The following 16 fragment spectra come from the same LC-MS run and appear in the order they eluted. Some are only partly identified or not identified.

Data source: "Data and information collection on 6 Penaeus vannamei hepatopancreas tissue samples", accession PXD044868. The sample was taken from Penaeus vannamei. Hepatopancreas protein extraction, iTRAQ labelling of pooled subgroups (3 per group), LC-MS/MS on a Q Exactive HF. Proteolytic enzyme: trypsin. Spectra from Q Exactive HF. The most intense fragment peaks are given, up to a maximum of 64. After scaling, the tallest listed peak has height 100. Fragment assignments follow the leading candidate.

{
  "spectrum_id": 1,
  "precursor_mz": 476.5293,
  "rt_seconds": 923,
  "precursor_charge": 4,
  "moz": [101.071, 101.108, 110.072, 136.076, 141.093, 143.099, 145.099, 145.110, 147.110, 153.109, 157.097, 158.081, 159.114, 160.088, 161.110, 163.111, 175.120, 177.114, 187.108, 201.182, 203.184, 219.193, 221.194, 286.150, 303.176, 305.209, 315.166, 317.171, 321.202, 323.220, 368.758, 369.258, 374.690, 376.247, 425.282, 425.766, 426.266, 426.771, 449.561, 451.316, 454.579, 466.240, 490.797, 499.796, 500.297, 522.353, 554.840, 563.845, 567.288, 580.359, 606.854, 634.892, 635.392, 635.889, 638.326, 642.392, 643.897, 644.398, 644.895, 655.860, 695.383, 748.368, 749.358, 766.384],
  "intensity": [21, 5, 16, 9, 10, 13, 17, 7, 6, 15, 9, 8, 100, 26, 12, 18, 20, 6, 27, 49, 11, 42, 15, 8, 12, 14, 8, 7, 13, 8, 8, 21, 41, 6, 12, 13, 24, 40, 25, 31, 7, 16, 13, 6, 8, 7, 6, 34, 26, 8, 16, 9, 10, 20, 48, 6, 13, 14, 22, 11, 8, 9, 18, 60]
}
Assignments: [(101.071, "Imm-Q"), (305.209, "whole tag"), (369.258, "b1^2+"), (426.771, "b2^2+"), (451.316, "y1"), (490.797, "b3^2+"), (522.353, "y2"), (655.860, "b6^2+")]
Call: [iTRAQ8plex]-K[iTRAQ8plex]DQQSDAAK[iTRAQ8plex]
Probability: 0.90

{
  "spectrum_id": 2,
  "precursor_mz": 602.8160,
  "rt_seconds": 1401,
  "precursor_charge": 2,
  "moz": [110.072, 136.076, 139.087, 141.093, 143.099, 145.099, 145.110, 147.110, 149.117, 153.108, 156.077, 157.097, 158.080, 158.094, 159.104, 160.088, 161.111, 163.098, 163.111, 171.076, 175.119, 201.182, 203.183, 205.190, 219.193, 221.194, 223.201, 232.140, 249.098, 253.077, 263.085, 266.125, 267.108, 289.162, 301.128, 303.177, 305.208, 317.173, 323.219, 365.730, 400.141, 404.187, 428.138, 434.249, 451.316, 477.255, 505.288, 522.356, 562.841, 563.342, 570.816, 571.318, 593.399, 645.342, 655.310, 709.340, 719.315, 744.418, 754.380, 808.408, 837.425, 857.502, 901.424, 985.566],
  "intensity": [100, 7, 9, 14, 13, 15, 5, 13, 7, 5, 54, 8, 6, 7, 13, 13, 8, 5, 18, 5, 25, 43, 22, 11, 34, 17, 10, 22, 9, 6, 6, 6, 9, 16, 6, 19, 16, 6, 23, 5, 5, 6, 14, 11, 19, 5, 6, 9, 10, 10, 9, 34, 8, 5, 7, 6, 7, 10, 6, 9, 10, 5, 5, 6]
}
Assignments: [(110.072, "Imm-H"), (156.077, "y1"), (267.108, "y2-NH3"), (305.208, "whole tag"), (434.249, "b1"), (505.288, "b2"), (570.816, "prec-CH4SO^2+"), (645.342, "b4-CH4SO"), (709.340, "b4"), (808.408, "b5")]
Call: [iTRAQ8plex]-EAM[Oxidation]GVLQH
Probability: 0.70
Other contenders: something else (0.30)

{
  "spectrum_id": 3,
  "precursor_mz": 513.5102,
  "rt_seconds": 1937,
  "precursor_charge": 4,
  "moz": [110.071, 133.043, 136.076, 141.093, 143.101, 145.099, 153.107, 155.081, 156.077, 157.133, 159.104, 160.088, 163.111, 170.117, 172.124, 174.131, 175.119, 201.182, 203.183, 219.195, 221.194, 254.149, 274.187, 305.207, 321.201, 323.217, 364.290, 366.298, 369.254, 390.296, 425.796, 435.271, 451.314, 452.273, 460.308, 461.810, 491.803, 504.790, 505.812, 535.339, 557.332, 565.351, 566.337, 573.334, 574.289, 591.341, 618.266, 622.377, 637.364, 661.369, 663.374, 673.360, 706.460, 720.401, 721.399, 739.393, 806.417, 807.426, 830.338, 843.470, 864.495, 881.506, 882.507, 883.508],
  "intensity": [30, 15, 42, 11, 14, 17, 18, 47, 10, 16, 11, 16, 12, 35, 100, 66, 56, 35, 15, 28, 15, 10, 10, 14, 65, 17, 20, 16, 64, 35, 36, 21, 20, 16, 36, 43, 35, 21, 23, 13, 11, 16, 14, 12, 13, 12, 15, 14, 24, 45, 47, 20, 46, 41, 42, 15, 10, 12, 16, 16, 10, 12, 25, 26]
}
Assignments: none made
Call: unidentified

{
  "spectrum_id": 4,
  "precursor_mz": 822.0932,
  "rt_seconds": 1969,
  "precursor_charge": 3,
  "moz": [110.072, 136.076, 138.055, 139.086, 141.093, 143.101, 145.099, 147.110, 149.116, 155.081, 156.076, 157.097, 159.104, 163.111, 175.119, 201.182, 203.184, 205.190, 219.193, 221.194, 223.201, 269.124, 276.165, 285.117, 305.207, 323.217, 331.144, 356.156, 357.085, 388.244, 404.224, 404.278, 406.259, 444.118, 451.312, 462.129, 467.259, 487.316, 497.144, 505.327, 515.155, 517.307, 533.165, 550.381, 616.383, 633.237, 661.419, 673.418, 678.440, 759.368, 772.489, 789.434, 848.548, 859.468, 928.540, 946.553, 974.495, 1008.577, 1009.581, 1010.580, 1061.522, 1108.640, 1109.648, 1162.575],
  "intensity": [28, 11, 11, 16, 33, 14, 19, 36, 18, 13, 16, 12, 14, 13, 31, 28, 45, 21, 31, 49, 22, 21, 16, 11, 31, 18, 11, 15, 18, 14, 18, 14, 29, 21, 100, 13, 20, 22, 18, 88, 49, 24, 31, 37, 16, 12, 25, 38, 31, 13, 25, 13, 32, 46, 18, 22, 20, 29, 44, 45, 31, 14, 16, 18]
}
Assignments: [(175.119, "y1"), (269.124, "int. PGN"), (276.165, "y2"), (356.156, "int. SPGN"), (404.224, "y3"), (406.259, "b1"), (487.316, "b2-H2O"), (505.327, "b2"), (517.307, "y4"), (616.383, "y5"), (673.418, "b4"), (759.368, "y15^2+"), (772.489, "b5"), (859.468, "y8"), (928.540, "b7-H2O"), (946.553, "b7"), (974.495, "y9"), (1061.522, "y10"), (1162.575, "y11")]
Call: [iTRAQ8plex]-TVPAVSSPGNSTSDGGEVLQTR via the M+1 peak
Probability: 0.99

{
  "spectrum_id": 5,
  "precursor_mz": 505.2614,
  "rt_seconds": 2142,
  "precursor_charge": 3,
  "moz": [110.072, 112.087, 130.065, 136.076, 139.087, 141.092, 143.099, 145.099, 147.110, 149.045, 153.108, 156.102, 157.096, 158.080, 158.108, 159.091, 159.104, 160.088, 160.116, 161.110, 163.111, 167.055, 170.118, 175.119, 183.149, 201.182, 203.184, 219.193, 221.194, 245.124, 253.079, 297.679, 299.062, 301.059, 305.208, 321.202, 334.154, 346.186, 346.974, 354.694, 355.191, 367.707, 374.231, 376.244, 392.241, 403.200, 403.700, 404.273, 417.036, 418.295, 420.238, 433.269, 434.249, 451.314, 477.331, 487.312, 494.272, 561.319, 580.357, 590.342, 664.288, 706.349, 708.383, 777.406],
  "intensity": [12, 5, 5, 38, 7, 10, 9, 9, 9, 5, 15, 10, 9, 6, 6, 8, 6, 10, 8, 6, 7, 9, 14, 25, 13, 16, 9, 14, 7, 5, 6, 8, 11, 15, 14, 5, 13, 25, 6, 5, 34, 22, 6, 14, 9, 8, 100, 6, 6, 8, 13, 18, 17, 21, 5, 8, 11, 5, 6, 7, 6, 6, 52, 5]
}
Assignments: [(112.087, "Imm-R-NH3"), (159.091, "Imm-W"), (175.119, "y1"), (245.124, "y2-NH3"), (346.186, "b3^2+"), (354.694, "y5^2+"), (392.241, "a1"), (403.200, "y6-H2O^2+"), (403.700, "b4^2+"), (420.238, "b1"), (561.319, "y4"), (708.383, "y5")]
Call: [iTRAQ8plex]-DRDN[Deamidated]FWISR
Probability: 0.95

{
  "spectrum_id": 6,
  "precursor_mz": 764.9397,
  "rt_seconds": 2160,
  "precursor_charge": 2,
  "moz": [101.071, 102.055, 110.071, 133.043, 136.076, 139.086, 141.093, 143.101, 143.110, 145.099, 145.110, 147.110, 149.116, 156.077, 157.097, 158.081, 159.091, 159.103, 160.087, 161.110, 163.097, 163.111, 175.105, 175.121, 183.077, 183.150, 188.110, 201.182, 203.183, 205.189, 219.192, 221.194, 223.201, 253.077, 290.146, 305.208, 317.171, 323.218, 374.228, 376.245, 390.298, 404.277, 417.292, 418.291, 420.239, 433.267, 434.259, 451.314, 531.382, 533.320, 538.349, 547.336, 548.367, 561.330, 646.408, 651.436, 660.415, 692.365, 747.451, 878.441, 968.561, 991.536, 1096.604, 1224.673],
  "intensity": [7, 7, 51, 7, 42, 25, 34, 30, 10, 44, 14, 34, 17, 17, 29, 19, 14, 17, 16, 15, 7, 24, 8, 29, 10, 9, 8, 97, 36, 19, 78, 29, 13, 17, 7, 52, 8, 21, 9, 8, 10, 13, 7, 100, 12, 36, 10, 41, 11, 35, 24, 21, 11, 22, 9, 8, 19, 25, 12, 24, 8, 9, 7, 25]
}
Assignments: [(101.071, "Imm-Q"), (159.091, "Imm-W"), (433.267, "b1"), (451.314, "y1"), (538.349, "y2"), (561.330, "b2"), (651.436, "y3"), (692.365, "b3"), (878.441, "b4"), (968.561, "y5"), (991.536, "b5"), (1096.604, "y6")]
Call: [iTRAQ8plex]-QQMWISK[iTRAQ8plex]
Probability: 0.98

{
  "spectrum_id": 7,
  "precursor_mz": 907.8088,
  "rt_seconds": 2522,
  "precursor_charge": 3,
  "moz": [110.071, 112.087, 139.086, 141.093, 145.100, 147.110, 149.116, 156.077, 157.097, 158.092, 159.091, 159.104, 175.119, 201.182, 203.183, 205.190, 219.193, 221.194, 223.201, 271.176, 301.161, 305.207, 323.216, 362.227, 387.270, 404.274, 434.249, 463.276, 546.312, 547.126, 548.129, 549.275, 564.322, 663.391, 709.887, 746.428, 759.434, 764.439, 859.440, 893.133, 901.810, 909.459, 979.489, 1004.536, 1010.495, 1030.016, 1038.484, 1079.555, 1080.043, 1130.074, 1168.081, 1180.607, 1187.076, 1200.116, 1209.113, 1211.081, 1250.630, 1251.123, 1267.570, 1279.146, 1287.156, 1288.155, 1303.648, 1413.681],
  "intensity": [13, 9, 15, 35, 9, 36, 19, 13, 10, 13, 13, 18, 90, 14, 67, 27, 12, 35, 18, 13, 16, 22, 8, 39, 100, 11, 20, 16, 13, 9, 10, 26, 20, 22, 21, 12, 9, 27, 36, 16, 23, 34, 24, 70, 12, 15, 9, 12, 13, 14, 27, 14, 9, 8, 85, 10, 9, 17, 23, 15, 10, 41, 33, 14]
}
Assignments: [(112.087, "Imm-R-NH3"), (158.092, "y1-NH3"), (159.091, "Imm-W"), (175.119, "y1"), (271.176, "y2-NH3"), (362.227, "b1"), (387.270, "y3"), (463.276, "b2"), (546.312, "b3-H2O"), (564.322, "b3"), (663.391, "b4"), (709.887, "b11^2+"), (746.428, "b5-H2O"), (759.434, "y7"), (764.439, "b5"), (859.440, "b14^2+"), (901.810, "prec-H2O^3+"), (979.489, "y19^2+"), (1004.536, "y10"), (1010.495, "b18^2+"), (1030.016, "y20^2+"), (1079.555, "y21^2+"), (1130.074, "y22^2+"), (1168.081, "b21^2+"), (1180.607, "y23^2+"), (1209.113, "b22-NH3^2+"), (1303.648, "y13")]
Call: [iTRAQ8plex]-GTTVTPTGWGRPSDSASGISDVLR
Probability: 0.90

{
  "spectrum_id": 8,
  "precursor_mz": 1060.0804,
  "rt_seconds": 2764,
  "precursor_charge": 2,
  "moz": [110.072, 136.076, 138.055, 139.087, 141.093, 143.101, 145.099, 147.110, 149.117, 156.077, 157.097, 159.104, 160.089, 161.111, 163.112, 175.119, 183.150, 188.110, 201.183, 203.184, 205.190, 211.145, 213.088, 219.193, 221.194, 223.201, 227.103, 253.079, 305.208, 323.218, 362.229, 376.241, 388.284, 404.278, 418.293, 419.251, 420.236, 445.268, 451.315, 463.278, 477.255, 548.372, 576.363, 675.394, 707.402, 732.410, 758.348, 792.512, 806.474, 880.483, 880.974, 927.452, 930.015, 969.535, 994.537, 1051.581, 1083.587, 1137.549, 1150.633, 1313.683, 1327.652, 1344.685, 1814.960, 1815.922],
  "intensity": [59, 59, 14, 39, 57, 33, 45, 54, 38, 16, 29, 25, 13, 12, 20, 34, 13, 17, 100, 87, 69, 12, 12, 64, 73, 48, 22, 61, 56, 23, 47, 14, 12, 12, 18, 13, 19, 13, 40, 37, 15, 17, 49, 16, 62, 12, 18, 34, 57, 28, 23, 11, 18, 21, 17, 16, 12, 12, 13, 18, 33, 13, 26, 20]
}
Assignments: [(136.076, "Imm-Y"), (362.229, "b1"), (445.268, "b2-H2O"), (463.278, "b2"), (548.372, "a3"), (576.363, "b3"), (707.402, "b4"), (792.512, "y4"), (806.474, "b5"), (880.483, "b10^2+"), (930.015, "b11^2+"), (969.535, "b6"), (994.537, "b12^2+"), (1051.581, "prec-NH3^2+"), (1083.587, "b7"), (1150.633, "y7"), (1313.683, "y8"), (1327.652, "b9")]
Call: [iTRAQ8plex]-GTLMVYNEDK[iTRAQ8plex]VEL
Probability: 0.99

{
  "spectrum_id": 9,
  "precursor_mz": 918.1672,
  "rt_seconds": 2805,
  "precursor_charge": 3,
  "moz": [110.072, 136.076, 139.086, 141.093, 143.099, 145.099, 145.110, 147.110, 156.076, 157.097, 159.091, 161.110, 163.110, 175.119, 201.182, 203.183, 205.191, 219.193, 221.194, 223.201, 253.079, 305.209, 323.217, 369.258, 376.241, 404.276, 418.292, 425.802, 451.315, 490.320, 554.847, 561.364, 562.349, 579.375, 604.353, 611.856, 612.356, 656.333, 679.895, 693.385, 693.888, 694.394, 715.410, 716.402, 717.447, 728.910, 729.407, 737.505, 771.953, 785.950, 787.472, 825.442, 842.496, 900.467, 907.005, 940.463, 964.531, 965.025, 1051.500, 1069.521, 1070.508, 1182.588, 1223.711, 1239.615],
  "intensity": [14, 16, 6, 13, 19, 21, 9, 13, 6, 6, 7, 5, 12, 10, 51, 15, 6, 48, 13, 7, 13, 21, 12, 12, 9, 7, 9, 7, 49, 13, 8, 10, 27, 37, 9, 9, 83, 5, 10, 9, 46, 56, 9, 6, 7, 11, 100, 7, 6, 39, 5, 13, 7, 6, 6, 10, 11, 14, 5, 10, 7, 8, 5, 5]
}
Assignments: [(136.076, "Imm-Y"), (369.258, "b1^2+"), (425.802, "b2^2+"), (451.315, "y1"), (490.320, "b3^2+"), (554.847, "b4^2+"), (561.364, "y2-H2O"), (562.349, "y2-NH3"), (579.375, "y2"), (612.356, "b5^2+"), (693.888, "b6^2+"), (694.394, "y3"), (729.407, "b7^2+"), (737.505, "b1"), (785.950, "b8^2+"), (825.442, "y4"), (842.496, "b9^2+"), (907.005, "b10^2+"), (940.463, "y5"), (964.531, "b11^2+"), (965.025, "b11^2+ isotope"), (1051.500, "y6-H2O"), (1069.521, "y6"), (1182.588, "y7"), (1223.711, "b5")]
Call: [iTRAQ8plex]-K[iTRAQ8plex]LEEDYALLEDMN[Deamidated]QK[iTRAQ8plex]
Probability: 0.99

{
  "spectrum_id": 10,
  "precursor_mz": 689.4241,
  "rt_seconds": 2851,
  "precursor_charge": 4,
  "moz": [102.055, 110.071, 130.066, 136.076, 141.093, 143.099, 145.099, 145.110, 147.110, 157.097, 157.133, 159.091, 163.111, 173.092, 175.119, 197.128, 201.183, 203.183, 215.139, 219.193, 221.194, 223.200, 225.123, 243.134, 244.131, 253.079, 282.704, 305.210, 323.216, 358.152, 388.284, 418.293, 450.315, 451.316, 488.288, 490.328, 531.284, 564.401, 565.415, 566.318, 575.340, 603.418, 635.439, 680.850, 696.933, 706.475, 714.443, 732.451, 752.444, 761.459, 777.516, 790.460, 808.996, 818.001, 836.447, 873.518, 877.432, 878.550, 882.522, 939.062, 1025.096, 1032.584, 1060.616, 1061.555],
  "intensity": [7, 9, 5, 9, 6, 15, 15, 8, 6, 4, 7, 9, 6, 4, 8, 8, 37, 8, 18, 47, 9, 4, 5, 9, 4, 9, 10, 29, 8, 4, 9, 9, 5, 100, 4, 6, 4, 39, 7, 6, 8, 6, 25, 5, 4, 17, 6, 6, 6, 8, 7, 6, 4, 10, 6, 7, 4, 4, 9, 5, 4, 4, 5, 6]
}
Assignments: [(102.055, "a1"), (145.099, "int. TA-CO"), (173.092, "int. TA"), (215.139, "a2"), (225.123, "b2-H2O"), (243.134, "b2"), (282.704, "y2^2+"), (305.210, "whole tag"), (451.316, "y1"), (490.328, "int. GK[iTRAQ8plex]"), (564.401, "y2"), (635.439, "y3"), (706.475, "y4"), (714.443, "b4-H2O"), (732.451, "b4"), (752.444, "b8-H2O^2+"), (761.459, "b8^2+"), (777.516, "y5"), (790.460, "int. K[iTRAQ8plex]LED"), (808.996, "b9-H2O^2+"), (818.001, "b9^2+"), (873.518, "b10-H2O^2+"), (878.550, "y6"), (882.522, "b10^2+"), (939.062, "b11^2+"), (1025.096, "b13^2+"), (1060.616, "b14^2+")]
Call: EIGK[iTRAQ8plex]LEDK[iTRAQ8plex]LELTAAAIK[iTRAQ8plex]
Probability: 0.99

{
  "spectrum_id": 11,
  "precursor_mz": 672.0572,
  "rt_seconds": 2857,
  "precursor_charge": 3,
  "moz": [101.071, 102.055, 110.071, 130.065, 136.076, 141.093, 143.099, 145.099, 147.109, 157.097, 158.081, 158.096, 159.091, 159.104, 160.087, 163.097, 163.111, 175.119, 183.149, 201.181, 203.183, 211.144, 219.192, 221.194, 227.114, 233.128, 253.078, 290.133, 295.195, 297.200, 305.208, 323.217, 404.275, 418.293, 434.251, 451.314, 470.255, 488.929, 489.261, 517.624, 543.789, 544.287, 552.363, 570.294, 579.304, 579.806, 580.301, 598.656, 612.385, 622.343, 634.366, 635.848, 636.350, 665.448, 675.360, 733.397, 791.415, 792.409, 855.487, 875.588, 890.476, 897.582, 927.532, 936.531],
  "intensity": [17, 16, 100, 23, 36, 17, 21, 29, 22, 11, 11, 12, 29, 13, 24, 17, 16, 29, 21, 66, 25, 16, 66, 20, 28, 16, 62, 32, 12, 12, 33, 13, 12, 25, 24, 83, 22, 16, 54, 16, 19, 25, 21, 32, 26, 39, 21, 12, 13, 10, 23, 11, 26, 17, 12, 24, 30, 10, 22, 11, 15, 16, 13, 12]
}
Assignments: none made
Call: none found

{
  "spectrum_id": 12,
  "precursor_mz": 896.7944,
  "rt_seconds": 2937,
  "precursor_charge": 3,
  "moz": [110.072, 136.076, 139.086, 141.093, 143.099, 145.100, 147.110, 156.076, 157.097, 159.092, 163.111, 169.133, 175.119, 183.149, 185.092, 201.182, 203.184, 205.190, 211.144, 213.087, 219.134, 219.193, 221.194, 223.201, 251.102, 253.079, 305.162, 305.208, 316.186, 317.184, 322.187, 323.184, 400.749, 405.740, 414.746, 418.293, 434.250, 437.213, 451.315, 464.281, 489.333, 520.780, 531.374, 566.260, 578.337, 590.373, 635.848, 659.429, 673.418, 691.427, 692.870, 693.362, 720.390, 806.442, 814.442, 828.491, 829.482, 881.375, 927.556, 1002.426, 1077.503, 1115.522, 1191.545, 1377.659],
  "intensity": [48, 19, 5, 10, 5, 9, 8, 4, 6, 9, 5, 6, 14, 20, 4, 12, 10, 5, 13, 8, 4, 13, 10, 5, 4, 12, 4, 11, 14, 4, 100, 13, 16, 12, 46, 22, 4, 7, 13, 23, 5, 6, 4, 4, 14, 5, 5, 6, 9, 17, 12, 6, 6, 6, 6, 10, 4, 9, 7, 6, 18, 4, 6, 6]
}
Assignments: [(110.072, "Imm-H"), (159.092, "Imm-W"), (175.119, "y1"), (305.162, "y2-NH3"), (322.187, "y2"), (405.740, "b5-H2O^2+"), (414.746, "b5^2+"), (418.293, "b1"), (437.213, "y3"), (464.281, "b6^2+"), (489.333, "b2"), (566.260, "y4"), (578.337, "b8^2+"), (590.373, "b3"), (635.848, "b9^2+"), (673.418, "b4-H2O"), (691.427, "b4"), (692.870, "b10^2+"), (806.442, "b12^2+"), (828.491, "b5"), (881.375, "y6"), (927.556, "b6"), (1077.503, "y8"), (1191.545, "y9")]
Call: [iTRAQ8plex]-IATTHVIDN[Deamidated]NLNPVWEEN[Deamidated]FR
Probability: 0.90
Other contenders: [iTRAQ8plex]-IATTHVIDNN[Deamidated]LNPVWEEN[Deamidated]FR (0.10)
Positional isomers that this scan does not fully resolve.

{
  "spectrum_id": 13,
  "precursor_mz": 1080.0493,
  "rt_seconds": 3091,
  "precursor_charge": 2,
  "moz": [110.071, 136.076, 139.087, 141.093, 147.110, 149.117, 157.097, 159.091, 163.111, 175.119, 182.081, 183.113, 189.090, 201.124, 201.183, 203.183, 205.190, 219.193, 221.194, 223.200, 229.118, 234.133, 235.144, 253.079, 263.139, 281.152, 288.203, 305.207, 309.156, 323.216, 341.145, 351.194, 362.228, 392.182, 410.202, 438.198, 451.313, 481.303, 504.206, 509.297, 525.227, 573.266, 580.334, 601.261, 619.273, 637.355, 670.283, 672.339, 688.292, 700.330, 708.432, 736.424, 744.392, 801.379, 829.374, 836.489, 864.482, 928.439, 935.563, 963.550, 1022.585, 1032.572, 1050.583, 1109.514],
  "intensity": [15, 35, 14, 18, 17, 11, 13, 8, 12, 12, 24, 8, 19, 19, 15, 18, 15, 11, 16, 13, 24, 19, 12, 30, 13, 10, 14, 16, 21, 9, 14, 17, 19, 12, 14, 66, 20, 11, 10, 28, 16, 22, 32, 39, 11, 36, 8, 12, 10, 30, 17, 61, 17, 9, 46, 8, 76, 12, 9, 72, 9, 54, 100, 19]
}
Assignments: [(136.076, "Imm-Y"), (157.097, "int. GV"), (182.081, "y1"), (201.124, "int. VE-CO"), (229.118, "int. VE"), (263.139, "y2-H2O"), (281.152, "y2"), (309.156, "int. PPN"), (341.145, "int. PNE"), (362.228, "b1"), (392.182, "y3-H2O"), (438.198, "int. PPNE"), (481.303, "a2"), (504.206, "int. PNEY"), (509.297, "b2"), (580.334, "b3"), (601.261, "int. PPNEY"), (637.355, "b4"), (700.330, "int. PPNEYV"), (708.432, "a5"), (736.424, "b5"), (801.379, "y6"), (836.489, "a6"), (864.482, "b6"), (963.550, "b7"), (1022.585, "a8"), (1032.572, "b8-H2O"), (1050.583, "b8"), (1109.514, "y9")]
Call: [iTRAQ8plex]-GFAGVQVSPPNEYVEVY
Probability: 0.99

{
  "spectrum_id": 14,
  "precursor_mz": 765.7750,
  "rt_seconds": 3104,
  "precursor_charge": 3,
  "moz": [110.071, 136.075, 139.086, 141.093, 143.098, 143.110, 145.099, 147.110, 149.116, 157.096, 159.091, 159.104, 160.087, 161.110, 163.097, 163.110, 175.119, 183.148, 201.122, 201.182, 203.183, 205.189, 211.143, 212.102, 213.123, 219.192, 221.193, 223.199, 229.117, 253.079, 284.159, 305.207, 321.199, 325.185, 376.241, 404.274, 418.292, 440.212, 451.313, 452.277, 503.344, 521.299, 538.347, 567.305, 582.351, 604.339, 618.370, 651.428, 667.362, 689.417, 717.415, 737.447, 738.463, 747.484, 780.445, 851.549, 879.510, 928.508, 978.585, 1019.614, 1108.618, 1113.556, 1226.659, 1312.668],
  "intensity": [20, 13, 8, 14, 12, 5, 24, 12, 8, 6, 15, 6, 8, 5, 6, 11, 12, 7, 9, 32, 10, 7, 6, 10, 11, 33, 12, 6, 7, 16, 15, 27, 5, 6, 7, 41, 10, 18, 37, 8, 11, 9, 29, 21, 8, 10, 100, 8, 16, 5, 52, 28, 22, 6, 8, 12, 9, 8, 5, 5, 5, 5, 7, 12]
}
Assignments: [(325.185, "int. NLP"), (376.241, "b1"), (440.212, "int. PNLD"), (451.313, "y1"), (538.347, "y2"), (604.339, "b3"), (651.428, "y3"), (689.417, "a4"), (717.415, "b4"), (738.463, "y4"), (780.445, "y12-H2O^2+"), (851.549, "y5"), (928.508, "b6"), (1312.668, "b10-H2O")]
Call: [iTRAQ8plex]-ANNLPNLDSSILSLSK[iTRAQ8plex] via the M+1 peak
Probability: 0.99

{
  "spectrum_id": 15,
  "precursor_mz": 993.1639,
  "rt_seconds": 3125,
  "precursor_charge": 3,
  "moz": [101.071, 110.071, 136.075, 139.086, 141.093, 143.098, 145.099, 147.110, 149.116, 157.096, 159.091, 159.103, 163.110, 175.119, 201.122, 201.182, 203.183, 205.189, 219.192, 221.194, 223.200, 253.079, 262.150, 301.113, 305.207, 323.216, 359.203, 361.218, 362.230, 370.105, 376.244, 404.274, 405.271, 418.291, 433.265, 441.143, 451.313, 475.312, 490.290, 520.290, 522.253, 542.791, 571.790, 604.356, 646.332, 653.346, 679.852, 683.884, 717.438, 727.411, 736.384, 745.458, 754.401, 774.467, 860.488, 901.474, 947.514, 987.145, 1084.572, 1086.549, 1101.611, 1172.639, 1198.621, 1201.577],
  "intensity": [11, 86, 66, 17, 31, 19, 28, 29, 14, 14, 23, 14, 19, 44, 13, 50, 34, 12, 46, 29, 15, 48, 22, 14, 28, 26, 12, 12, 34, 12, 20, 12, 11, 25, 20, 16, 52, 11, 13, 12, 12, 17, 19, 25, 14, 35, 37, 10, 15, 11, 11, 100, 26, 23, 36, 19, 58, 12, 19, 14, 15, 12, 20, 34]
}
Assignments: [(101.071, "Imm-Q"), (110.071, "Imm-H"), (136.075, "Imm-Y"), (175.119, "y1"), (201.122, "int. IS"), (262.150, "y2"), (301.113, "int. GQD"), (361.218, "y3"), (362.230, "b1"), (405.271, "a2"), (433.265, "b2"), (490.290, "b3"), (542.791, "y10^2+"), (653.346, "b4"), (736.384, "b5-H2O"), (745.458, "y7"), (754.401, "b5"), (860.488, "y8"), (901.474, "b6"), (947.514, "y9"), (987.145, "prec-NH3^3+"), (1084.572, "y10"), (1086.549, "b8"), (1198.621, "y11"), (1201.577, "b9")]
Call: [iTRAQ8plex]-GAGYTFGQDISETFNHSN[Deamidated]GLTLVSR via the M+1 peak
Probability: 0.90

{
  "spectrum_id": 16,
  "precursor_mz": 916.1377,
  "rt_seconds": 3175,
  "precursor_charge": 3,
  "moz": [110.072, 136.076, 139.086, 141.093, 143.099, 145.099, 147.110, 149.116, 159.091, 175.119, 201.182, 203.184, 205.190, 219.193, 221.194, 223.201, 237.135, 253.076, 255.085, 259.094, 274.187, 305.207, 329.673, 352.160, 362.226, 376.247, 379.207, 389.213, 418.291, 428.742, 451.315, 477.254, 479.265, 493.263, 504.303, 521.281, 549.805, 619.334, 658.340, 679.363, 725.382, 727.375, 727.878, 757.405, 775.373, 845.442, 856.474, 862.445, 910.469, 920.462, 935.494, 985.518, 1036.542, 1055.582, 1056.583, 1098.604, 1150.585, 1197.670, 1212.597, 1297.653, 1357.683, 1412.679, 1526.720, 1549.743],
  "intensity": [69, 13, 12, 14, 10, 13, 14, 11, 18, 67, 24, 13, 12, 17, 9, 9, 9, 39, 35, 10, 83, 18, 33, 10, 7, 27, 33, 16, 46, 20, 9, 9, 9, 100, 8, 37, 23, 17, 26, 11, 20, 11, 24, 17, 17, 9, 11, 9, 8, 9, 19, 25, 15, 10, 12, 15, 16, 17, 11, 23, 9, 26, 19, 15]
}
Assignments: [(110.072, "Imm-H"), (136.076, "Imm-Y"), (175.119, "y1"), (237.135, "int. HV"), (329.673, "b3^2+"), (352.160, "int. DHV"), (379.207, "b4^2+"), (428.742, "b5^2+"), (493.263, "b6^2+"), (521.281, "b2"), (549.805, "b7^2+"), (658.340, "b3"), (679.363, "y5"), (725.382, "b10^2+"), (757.405, "b4"), (775.373, "y13^2+"), (856.474, "b5"), (910.469, "prec-NH3^3+"), (935.494, "y8"), (985.518, "b6"), (1036.542, "y9"), (1098.604, "b7"), (1150.585, "y10"), (1197.670, "b8"), (1297.653, "y11"), (1412.679, "y12"), (1549.743, "y13")]
Call: [iTRAQ8plex]-TDHVVEIVHDFNTGAQYIIDR
Probability: 0.99